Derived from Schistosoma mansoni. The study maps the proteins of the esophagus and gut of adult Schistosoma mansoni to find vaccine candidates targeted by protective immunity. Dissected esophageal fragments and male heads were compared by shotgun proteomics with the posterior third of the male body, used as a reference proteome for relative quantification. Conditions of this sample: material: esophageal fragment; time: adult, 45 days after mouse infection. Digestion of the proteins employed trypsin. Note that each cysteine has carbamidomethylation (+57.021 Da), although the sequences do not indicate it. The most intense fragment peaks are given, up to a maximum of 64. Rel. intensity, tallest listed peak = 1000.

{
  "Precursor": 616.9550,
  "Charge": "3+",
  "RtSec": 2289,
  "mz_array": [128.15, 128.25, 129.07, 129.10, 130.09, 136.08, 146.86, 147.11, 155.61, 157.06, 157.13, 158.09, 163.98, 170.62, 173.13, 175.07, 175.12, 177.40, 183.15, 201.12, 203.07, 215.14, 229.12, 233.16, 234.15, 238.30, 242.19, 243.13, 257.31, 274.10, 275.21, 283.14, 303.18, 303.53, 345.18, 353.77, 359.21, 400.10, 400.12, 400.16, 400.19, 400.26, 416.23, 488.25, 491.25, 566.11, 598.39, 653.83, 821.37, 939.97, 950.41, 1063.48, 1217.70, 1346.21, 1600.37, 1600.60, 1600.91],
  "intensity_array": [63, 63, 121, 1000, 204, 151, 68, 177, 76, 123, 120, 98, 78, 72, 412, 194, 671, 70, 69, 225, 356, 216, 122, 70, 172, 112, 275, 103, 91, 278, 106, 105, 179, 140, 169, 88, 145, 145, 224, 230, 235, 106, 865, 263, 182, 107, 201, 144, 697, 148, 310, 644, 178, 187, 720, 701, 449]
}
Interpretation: SDAIENGVLESNEQESK (0.99)
PTMs: none
Formula: C74H121N21O34
Calculated monoisotopic mass: 1847.8385 Da
Error: +2.5 ppm
Matched intensity: 32%
Identified fragments: 129.10 -> y1-18, 130.09 -> y1-17, 147.11 -> y1, 175.07 -> a2, 203.07 -> b2, 234.15 -> y2, 274.10 -> b3, 345.18 -> y3-18, 491.25 -> y4, 821.37 -> y7, 950.41 -> y8, 1063.48 -> y9